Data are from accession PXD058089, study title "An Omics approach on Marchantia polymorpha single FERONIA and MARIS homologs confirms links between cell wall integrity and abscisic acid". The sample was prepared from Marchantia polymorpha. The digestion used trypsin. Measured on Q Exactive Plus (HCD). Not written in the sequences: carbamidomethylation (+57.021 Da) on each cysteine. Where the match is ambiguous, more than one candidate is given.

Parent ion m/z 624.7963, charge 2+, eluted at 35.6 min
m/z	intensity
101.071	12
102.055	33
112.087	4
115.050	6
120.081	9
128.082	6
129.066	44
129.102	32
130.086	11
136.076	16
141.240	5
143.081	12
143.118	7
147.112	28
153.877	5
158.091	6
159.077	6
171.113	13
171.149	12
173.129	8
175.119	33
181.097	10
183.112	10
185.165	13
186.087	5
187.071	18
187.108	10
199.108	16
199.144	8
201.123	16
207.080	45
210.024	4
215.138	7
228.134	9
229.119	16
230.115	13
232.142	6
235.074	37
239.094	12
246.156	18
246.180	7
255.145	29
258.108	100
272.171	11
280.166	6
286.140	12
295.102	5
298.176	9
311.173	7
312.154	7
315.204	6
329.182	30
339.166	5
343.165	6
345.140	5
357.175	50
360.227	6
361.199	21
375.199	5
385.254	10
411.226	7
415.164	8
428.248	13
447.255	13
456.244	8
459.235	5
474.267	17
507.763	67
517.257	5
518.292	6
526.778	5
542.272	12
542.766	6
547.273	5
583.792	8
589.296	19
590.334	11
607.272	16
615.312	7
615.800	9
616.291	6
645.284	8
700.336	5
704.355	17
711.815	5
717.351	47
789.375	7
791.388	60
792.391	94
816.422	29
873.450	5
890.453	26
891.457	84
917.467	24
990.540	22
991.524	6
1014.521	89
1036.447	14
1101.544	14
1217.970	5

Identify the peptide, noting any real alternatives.
#1 M[Oxidation]SPTVQDVEAR: firm, 99%

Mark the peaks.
{"y1": 175.119, "y2": 246.156, "y3": 375.199, "y4": 474.267, "y5": 589.296, "y6": 717.351, "y7": 816.422, "y8": 917.467, "y8^2": 459.235, "y9": 1014.521, "y9^2": 507.763, "y10": 1101.544, "b2": 235.074, "y1-NH3": 158.091, "y10-H2O^2": 542.272, "y10-NH3^2": 542.766, "b4-H2O": 415.164, "a2": 207.080, "internal-PTV-H2O": 280.166, "internal-SPT": 286.140, "internal-PTV": 298.176, "internal-TVQ-H2O": 311.173, "internal-TVQ": 329.182, "imm Q": 101.071, "imm E": 102.055, "imm R-NH3": 112.087}

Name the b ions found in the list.
b2.